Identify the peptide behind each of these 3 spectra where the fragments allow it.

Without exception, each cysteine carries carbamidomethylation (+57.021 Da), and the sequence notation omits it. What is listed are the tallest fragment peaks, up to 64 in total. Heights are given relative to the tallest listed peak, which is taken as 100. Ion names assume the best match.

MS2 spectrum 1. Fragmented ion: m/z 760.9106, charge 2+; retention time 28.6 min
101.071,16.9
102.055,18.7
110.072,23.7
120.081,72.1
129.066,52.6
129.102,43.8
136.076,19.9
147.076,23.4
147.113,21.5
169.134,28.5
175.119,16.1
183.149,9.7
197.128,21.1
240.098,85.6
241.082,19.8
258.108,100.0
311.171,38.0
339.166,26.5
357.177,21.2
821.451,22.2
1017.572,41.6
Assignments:
101.071 Q immonium
102.055 a1
120.081 F immonium
129.102 y1-H2O
147.113 y1
169.134 internal PV-CO
197.128 internal PV
240.098 b2-H2O
241.082 b2-NH3
258.108 b2
339.166 b3-H2O
357.177 b3
821.451 y8
1017.572 y10
Likeliest peptide: EQVFPVTGGFQALK
Posterior probability: 0.90
Calculated mass: 1519.8035 Da
Matched intensity: 75%

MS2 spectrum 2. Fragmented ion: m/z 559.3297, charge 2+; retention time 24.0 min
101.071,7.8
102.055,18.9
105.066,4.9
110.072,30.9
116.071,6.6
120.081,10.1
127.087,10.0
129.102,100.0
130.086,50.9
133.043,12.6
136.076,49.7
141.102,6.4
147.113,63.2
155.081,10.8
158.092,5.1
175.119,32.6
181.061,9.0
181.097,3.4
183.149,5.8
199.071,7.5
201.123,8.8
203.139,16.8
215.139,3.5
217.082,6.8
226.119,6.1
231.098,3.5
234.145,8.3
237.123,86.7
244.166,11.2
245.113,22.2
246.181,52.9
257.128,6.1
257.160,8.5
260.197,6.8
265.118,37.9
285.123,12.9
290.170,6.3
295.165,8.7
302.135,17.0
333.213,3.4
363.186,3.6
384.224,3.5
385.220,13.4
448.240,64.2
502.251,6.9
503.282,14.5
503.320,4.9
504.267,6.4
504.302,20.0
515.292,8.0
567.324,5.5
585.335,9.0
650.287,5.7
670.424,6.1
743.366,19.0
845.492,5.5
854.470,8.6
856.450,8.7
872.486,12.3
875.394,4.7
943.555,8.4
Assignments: nothing assigned
Likeliest peptide: none found

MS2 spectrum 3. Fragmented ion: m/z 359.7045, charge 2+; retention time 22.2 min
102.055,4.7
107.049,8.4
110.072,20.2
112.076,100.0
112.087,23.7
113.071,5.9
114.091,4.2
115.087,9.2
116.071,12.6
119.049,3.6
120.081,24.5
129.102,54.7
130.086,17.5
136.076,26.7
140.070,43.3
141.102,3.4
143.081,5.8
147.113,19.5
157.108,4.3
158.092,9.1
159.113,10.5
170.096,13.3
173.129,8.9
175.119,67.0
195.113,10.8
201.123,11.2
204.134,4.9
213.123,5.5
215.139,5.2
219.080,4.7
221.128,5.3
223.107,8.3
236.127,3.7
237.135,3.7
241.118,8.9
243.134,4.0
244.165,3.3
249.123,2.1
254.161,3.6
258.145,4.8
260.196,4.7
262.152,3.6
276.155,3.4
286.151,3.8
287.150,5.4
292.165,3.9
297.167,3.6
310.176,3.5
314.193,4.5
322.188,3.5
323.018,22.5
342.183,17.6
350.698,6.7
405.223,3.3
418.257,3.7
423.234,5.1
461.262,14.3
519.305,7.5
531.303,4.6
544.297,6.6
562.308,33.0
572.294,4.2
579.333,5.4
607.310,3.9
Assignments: nothing assigned
Likeliest peptide: unidentified

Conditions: Sample origin: Equus caballus. The digesting enzyme was trypsin. Instrument | Q Exactive.